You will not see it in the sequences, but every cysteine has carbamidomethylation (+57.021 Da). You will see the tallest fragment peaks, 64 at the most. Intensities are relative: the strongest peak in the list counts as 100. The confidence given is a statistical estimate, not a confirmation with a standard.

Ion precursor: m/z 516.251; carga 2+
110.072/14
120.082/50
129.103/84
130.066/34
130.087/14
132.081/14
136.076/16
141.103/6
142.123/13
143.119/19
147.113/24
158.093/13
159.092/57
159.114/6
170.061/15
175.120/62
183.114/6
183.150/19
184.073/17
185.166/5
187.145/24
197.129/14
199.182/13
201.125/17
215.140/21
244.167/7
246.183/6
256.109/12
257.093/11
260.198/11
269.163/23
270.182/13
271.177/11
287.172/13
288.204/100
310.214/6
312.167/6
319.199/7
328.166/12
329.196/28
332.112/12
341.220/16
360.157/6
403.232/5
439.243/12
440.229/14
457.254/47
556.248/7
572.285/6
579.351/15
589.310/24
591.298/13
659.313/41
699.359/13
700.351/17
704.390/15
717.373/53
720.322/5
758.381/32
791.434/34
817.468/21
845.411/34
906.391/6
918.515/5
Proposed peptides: {"WSVSDQPGR": 0.99}
Elemental formula: C44H66N14O15; Matched intensity: 28%; Species: Homo sapiens; Stretches of unproven order: P7-G8
Ions assigned:
110.072/14 n/a
120.082/50 n/a
129.103/84 n/a
130.066/34 n/a
130.087/14 n/a
132.081/14 n/a
136.076/16 n/a
141.103/6 n/a
142.123/13 n/a
143.119/19 n/a
147.113/24 n/a
158.093/13 y1-NH3
159.092/57 W immonium
159.114/6 n/a
170.061/15 n/a
175.120/62 y1
183.114/6 n/a
183.150/19 n/a
184.073/17 n/a
185.166/5 n/a
187.145/24 n/a
197.129/14 n/a
199.182/13 n/a
201.125/17 n/a
215.140/21 n/a
244.167/7 n/a
246.183/6 n/a
256.109/12 b2-H2O
257.093/11 n/a
260.198/11 n/a
269.163/23 n/a
270.182/13 n/a
271.177/11 n/a
287.172/13 n/a
288.204/100 n/a
310.214/6 n/a
312.167/6 y3-NH3
319.199/7 n/a
328.166/12 n/a
329.196/28 y3
332.112/12 n/a
341.220/16 n/a
360.157/6 n/a
403.232/5 n/a
439.243/12 y4-H2O
440.229/14 y4-NH3
457.254/47 y4
556.248/7 n/a
572.285/6 y5
579.351/15 n/a
589.310/24 n/a
591.298/13 n/a
659.313/41 y6
699.359/13 n/a
700.351/17 n/a
704.390/15 n/a
717.373/53 n/a
720.322/5 n/a
758.381/32 y7
791.434/34 n/a
817.468/21 n/a
845.411/34 y8
906.391/6 n/a
918.515/5 n/a

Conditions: This one is from Homo sapiens. Precursors were fragmented using HCD.